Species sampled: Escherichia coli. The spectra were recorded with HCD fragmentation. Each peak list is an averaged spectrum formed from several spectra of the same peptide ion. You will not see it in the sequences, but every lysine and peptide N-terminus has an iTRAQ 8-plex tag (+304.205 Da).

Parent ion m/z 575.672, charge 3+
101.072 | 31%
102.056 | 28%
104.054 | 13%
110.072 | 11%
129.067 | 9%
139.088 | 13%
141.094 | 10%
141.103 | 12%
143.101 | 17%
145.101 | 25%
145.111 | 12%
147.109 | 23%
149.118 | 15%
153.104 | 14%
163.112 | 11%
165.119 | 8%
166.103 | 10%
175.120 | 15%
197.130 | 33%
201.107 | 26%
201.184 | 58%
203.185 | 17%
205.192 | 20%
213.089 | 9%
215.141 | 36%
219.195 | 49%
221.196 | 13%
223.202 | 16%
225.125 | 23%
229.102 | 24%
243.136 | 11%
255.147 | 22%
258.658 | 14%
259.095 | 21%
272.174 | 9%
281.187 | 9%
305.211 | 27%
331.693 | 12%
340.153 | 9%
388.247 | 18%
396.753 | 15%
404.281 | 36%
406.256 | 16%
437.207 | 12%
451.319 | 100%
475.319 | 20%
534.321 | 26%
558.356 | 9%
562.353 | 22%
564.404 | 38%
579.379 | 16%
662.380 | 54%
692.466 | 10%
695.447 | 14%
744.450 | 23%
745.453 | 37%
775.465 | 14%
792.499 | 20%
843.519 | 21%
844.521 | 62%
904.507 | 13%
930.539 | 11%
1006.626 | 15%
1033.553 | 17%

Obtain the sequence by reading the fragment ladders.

Taking the precursor at m/z 575.672 with its charge of 3+, we get a neutral mass of 1723.994 Da.

Reading from the C-terminal end, the y series starts at water plus a proton (19.018):
y1 451.319: +432.301 = K(+304.21)
y2 579.379: +128.060 = Q
y3 692.466: +113.087 = L/I
Difference between MH+ and the last y ion: 1032.54 = a gap that this step does not resolve

Starting from a proton (1.007), the b series reads from the N-terminus:
b2 534.321: +533.314 = tentatively Q + T, after taking off the terminal +304.21, order unknown
b3 662.380: +128.059 = Q
b4 775.465: +113.085 = L/I
b5 904.507: +129.042 = E
b6 1033.553: +129.046 = E
Step from the last b ion to MH+ less water: 673.44 = a gap that this step does not resolve

From these steps alone: [533.314 Da]QLEELQK. Leu and Ile weigh the same, so both are written L.

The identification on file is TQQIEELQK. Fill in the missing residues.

[iTRAQ8plex]-TQ weighs 533.312, for the gap of 533.314.
Whole peptide: calculated 1723.993 Da, measured 1723.994.

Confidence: secure, 99%
Peak assignments:
y(1): 451.319
y(2): 579.379
y(3): 692.466
b(2): 534.321
b(3): 662.380
b(4): 775.465
b(5): 904.507
b(6): 1033.553
y(2)-NH3: 562.353
immonium Q: 101.072
immonium E: 102.056
cleaved tag: 305.211